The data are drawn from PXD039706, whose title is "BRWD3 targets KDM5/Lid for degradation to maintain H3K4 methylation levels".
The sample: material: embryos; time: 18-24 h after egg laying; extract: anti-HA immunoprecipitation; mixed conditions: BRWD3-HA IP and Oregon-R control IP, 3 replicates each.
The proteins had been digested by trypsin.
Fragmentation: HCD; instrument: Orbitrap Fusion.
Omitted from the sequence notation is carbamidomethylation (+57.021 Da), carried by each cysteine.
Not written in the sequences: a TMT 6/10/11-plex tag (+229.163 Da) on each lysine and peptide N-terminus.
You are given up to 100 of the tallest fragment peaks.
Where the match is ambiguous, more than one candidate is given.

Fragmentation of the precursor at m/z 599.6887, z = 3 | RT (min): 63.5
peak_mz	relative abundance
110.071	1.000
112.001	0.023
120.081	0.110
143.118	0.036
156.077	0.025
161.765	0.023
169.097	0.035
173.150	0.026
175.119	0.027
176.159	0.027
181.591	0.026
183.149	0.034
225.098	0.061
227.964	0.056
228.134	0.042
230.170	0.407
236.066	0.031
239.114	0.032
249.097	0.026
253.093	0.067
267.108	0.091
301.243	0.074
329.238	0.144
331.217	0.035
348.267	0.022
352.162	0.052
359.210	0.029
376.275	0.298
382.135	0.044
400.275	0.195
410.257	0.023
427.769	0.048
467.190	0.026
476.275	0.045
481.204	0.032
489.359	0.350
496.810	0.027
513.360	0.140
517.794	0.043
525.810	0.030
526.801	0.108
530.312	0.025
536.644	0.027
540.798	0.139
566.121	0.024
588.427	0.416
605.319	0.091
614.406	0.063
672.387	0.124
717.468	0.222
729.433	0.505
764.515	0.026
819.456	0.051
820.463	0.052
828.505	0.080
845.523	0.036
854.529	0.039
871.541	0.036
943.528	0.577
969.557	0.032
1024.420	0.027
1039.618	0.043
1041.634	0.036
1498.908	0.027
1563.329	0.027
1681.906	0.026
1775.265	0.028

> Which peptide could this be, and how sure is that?
VAITDVDHEVLK
Reliability: 99%

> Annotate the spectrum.
110.071 H immonium, 225.098 int. DH-CO, 230.170 cleaved tag, 239.114 int. HE-CO, 249.097 int. HE-H2O, 253.093 int. DH, 267.108 int. HE, 301.243 a1, 329.238 b1, 352.162 int. VDH, 376.275 y1, 382.135 int. DHE, 400.275 b2, 427.769 y5++, 467.190 int. DVDH, 476.275 y6-H2O++, 481.204 int. VDHE, 489.359 y2, 513.360 b3, 525.810 y7-H2O++, 540.798 b8++, 588.427 y3, 605.319 b9++, 614.406 b4, 717.468 y4, 729.433 b5, 828.505 b6, 854.529 y5, 943.528 b7, 969.557 y6

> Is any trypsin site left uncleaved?
The peptide contains none.

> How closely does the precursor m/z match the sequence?
We calculate m/z 599.6889, so the error is -0.4 ppm.